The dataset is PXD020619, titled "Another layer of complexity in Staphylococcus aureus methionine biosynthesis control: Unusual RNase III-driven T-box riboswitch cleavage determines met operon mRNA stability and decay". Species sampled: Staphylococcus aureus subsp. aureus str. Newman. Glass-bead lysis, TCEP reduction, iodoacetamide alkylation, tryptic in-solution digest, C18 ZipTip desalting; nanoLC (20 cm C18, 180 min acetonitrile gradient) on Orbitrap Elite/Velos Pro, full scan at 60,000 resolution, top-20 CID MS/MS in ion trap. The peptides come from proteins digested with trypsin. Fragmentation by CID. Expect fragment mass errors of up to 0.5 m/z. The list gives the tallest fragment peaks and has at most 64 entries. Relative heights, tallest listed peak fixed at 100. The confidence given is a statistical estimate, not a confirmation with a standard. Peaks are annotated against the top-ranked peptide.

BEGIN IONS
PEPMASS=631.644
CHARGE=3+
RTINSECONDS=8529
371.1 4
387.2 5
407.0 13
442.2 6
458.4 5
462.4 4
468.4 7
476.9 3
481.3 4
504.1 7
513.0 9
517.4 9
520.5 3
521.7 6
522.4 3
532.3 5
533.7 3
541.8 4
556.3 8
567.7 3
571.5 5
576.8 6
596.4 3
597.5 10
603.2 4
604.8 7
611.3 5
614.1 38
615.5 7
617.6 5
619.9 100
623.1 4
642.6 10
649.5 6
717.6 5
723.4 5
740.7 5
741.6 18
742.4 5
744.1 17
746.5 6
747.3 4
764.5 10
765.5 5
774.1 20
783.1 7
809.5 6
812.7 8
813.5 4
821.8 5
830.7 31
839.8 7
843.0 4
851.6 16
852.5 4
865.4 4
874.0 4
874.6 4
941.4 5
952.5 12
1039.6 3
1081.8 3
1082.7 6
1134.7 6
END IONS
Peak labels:
y4 520.5
y5 +E 649.5
y6 +D 764.5
y7 +S 851.6
y8 +T 952.5
y8(2+) 476.9
y10(2+) +AE 576.8
y14(2+) 783.1
b5 571.5
b6 +A 642.6
b7 +V 741.6
b8 +A 812.7
b8(2+) 407.0
b14(2+) 744.1
y14-H2O(2+) 774.1
y15-H2O(2+) 830.7
b10-H2O(2+) 513.0
b12-H2O(2+) 614.1
b7 13C 742.4
y6 13C 765.5
b8 13C 813.5
y7 13C 852.5
Suggested sequence: (cam)-ASLIEAVAETSDELMEK, moderate
Neutral mass: 1891.910 Da